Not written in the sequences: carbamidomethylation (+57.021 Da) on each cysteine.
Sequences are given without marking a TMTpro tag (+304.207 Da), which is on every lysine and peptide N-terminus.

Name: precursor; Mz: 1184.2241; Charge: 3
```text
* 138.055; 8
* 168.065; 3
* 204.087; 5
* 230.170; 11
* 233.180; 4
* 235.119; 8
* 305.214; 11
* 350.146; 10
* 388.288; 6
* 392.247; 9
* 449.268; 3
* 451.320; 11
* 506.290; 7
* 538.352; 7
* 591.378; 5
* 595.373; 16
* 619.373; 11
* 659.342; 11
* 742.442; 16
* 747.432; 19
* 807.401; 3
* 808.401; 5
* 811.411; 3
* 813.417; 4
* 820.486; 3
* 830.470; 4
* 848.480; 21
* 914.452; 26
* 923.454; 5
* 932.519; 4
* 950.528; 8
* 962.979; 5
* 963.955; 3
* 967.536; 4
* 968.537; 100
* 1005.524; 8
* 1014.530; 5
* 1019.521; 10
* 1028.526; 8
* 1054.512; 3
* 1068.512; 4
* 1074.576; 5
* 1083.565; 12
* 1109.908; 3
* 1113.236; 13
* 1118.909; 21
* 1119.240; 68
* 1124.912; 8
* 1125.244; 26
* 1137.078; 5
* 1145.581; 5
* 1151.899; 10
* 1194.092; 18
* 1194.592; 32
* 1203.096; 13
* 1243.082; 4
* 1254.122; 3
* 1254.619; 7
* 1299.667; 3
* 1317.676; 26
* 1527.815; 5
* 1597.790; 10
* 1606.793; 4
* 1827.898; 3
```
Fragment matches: 235.12 = int. PH, 305.21 = tag ion, 350.15 = int. PHD, 392.25 = b1, 449.27 = b2, 451.32 = y1, 506.29 = b3, 538.35 = y2, 591.38 = a4, 595.37 = y3, 619.37 = b4, 659.34 = y9^2, 742.44 = y4, 747.43 = b5, 820.49 = a6, 830.47 = b6-H2O, 848.48 = b6, 950.53 = y6-H2O, 968.54 = y6, 1068.51 = b17-H3PO4^2, 1074.58 = b8, 1083.57 = y7, 1243.08 = b20-H3PO4^2, 1299.67 = y9-H2O, 1317.68 = y9, 1527.82 = y11
Rank 1: SGGLQTPECLS[Phospho]REGS[Phospho]PIPHDPEFGSK
Confidence: very strong
Monoisotopic mass: 3549.6498 Da; Mass error: +0.2 ppm; Intensity explained: 47%; Cleavages seen: 15 of 25; From protein: Forkhead box protein K1 (FOXK1, P85037); Protein positions: 431-456; Organism: Homo sapiens; Precursor neutral mass: 3549.650 Da; Order not fixed by the main ion series: P7-E8, C9-S15, P16-I17, P18-H19, P21-E22

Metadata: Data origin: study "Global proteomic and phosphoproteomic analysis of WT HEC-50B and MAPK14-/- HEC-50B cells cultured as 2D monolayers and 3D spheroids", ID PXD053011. The origin of the sample is Homo sapiens. Conditions of this sample: strain: HEC-50B; material: cells; time: 12 days culture; extract: phosphopeptides (Fe-NTA enrichment); mixed conditions: wild type and MAPK14 knockout, 2D monolayer and 3D spheroid; fraction: 2. The enzyme used for digestion was trypsin. Spectra were recorded on Orbitrap Exploris 480 using HCD fragmentation.